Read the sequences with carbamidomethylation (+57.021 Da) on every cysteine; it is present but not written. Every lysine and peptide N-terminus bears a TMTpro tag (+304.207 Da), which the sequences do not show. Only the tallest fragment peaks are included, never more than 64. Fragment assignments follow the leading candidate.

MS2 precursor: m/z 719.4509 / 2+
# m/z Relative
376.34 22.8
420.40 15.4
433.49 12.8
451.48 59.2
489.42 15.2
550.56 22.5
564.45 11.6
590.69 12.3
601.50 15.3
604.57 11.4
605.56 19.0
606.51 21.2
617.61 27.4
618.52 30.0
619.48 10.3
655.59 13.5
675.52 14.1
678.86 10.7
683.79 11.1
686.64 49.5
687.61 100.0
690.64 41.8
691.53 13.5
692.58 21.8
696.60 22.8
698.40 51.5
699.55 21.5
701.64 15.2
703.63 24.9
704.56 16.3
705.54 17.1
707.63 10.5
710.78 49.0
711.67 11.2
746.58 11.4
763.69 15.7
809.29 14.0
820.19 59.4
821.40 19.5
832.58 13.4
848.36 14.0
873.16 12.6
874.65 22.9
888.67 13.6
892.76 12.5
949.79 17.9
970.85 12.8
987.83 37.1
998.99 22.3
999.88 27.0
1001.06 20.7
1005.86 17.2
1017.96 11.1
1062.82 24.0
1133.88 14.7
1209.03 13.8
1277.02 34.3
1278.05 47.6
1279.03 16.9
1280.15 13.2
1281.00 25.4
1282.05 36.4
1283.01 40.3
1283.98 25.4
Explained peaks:
451.48	y1
564.45	y2
692.58	y3
949.79	y5
1062.82	y6
376.34	b1
489.42	b2
617.61	b3
746.58	b4
874.65	b5
987.83	b6
433.49	y1-H2O
710.78	precursor-H2O^2
Proposed peptides:
1) ALQEQLK [high, 95%]
Elemental formula: C52[13C]14H114N12[15N]4O18; Calculated mass: 1436.8848 Da; Intensity explained: 22%; Protein's organism: Homo sapiens; Order taken from the database: none

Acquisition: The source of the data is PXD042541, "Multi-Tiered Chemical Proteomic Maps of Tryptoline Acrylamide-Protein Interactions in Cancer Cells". The sample was obtained from Homo sapiens. The sample: strain: Ramos; material: cells. The protein sample was treated with trypsin for digestion. Precursor fragmentation: CID. Fragment m/z values are accurate only to about 0.5.